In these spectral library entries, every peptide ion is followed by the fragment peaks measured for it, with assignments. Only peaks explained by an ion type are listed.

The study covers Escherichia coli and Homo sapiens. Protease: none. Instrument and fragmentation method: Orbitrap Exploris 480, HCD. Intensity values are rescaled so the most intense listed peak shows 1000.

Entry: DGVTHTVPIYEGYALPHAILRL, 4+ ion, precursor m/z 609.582
{110.0714, 161} "imm(H)"
{132.1020, 100} "y(1)"
{136.0758, 872} "imm(Y)"
{173.1286, 76} "VT-CO internal"
{183.1493, 184} "PI-CO internal"
{201.1240, 82} "VT internal"
{211.1440, 81} "PI internal"
{221.0920, 72} "GY internal"
{292.1294, 196} "GYA internal"
{350.1345, 98} "YEG internal"
{361.7373, 80} "y(6)^2"
{404.2063, 108} "b(8)^2"
{410.2641, 263} "y(7)^2"
{612.3727, 209} "y(11)^2"
{676.8900, 103} "y(12)^2"
{692.3364, 265} "b(7)-H2O"
{710.3474, 428} "b(7)"
{758.4210, 137} "y(13)^2"
{807.3956, 66} "b(8)"
{819.5215, 1000} "y(7)"
{920.4854, 290} "b(9)"
{932.6154, 124} "y(8)"
{1003.6434, 116} "y(9)"
ID confidence: firm, 99%